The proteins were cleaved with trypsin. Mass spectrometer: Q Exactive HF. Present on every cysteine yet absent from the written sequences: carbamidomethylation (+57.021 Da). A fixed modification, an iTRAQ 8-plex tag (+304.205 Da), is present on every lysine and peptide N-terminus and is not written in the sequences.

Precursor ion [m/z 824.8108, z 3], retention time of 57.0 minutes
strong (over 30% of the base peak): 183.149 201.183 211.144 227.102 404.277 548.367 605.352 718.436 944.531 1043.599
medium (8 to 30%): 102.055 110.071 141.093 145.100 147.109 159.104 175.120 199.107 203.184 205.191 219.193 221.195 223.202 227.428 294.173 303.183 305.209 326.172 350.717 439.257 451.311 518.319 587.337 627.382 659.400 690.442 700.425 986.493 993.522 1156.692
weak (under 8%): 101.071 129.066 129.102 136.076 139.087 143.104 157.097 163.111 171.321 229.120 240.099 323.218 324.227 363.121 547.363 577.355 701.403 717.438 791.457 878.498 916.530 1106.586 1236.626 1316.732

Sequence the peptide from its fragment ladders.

Charge 3+ and m/z 824.8108 put the neutral mass of the precursor at 2471.411 Da.

y ladder, read from the C-terminal end, beginning with water plus a proton (19.018):
y1 451.311: +432.293 = K(+304.21)
y2 548.367: +97.056 = P
y4 791.457: +243.090 = a gap that could be D + Q, or E + N, or G + W
y5 878.498: +87.041 = S
y6 993.522: +115.024 = tentatively D
y7 1106.586: +113.064 = L/I
y9 1316.732: +210.146 = a gap that could be L/I + P
Mass difference, last y ion to MH+: 1155.69 = a stretch that the mass alone does not identify

b ions: N-terminus first, starting mass one proton (1.007):
b1 404.277: +403.270 = V with the terminal +304.21
b2 518.319: +114.042 = N
b3 605.352: +87.033 = S
b4 718.436: +113.084 = L/I
b6 944.531: +226.095 = a gap that could be E + P
b7 1043.599: +99.068 = V
b8 1156.692: +113.093 = L/I

Putting the steps together: VNSL<226.095>VL<210.146>L<115.024>S<243.090>PK. This is not a full sequence. L = Leu or Ile.

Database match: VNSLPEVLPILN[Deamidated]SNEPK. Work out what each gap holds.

Gap 226.095 -> PE (226.095)
Gap 210.146 -> PI (210.137)
Gap 115.024 -> N[Deamidated] (115.027)
Gap 243.090 -> NE (243.086)
Its calculated mass is 2471.410 Da, and the precursor gives 2471.411.

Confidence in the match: probable, 95%
Annotated peaks:
m/z 718.436: b4+
m/z 548.367: y2+
m/z 183.149: LP-CO internal
m/z 944.531: b6+
m/z 227.102: PE internal
m/z 211.144: LP internal
m/z 605.352: b3+
m/z 1043.599: b7+
m/z 404.277: b1+
m/z 700.425: b4-H2O+
m/z 1156.692: b8+
m/z 518.319: b2+
m/z 451.311: y1+
m/z 587.337: b3-H2O+
m/z 326.172: PEV internal
m/z 305.209: cleaved tag
m/z 690.442: a4+
m/z 102.055: imm(E)
m/z 993.522: y6+
m/z 199.107: PE-CO internal
m/z 659.400: y3-H2O+
m/z 577.355: a3+
m/z 916.530: a6+
m/z 878.498: y5+
m/z 324.227: LPI internal
m/z 1316.732: y9+
m/z 1106.586: y7+
m/z 791.457: y4+
m/z 701.403: b4-NH3+